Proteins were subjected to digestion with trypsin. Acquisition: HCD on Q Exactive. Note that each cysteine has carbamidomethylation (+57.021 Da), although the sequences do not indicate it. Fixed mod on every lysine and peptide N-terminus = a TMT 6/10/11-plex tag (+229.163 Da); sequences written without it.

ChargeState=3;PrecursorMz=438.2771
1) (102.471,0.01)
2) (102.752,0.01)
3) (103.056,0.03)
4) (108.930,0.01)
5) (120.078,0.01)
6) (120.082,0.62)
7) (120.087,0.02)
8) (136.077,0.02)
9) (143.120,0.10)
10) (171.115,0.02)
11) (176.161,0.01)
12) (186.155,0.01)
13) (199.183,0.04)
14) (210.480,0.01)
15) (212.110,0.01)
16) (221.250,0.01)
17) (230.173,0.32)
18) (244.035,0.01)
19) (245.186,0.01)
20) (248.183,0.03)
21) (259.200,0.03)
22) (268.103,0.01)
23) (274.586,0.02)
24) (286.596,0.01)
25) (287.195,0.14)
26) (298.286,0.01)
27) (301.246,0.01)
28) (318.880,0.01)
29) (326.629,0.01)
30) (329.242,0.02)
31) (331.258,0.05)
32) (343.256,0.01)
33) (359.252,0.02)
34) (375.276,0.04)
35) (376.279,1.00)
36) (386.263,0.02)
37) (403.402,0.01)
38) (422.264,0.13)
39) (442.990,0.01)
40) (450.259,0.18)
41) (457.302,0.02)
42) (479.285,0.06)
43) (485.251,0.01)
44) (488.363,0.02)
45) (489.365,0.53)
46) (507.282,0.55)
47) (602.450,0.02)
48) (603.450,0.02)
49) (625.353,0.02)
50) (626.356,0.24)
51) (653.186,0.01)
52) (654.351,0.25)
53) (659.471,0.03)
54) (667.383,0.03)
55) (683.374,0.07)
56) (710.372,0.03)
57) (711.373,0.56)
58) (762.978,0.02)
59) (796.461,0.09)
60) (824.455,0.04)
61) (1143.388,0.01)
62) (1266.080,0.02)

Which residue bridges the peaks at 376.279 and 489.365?
The residue mass of leucine or isoleucine (L/I) is 113.084, which matches the gap of 113.086.

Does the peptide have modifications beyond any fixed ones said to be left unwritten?
No, none.

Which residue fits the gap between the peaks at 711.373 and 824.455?
A gap of 113.082 fits leucine or isoleucine (L/I), residue mass 113.084.

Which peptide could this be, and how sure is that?
GYGFGLIK
Est. probability: 0.99

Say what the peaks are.
120.082: F immonium | 136.077: Y immonium | 143.120: int GL-CO | 171.115: int GL | 230.173: whole tag | 245.186: y2 2+ | 259.200: a1 | 287.195: b1 | 359.252: y1-NH3 | 376.279: y1 | 422.264: a2 | 450.259: b2 | 479.285: a3 | 489.365: y2 | 507.282: b3 | 602.450: y3 | 626.356: a4 | 654.351: b4 | 659.471: y4 | 683.374: a5 | 711.373: b5 | 796.461: a6 | 824.455: b6

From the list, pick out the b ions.
b1, b2, b3, b4, b5 and b6.

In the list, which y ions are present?
y1, y2, y3 and y4.

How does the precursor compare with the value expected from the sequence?
The calculated value is m/z 438.2725, and the resulting error is +10.5 ppm.

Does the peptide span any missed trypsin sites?
Zero missed sites.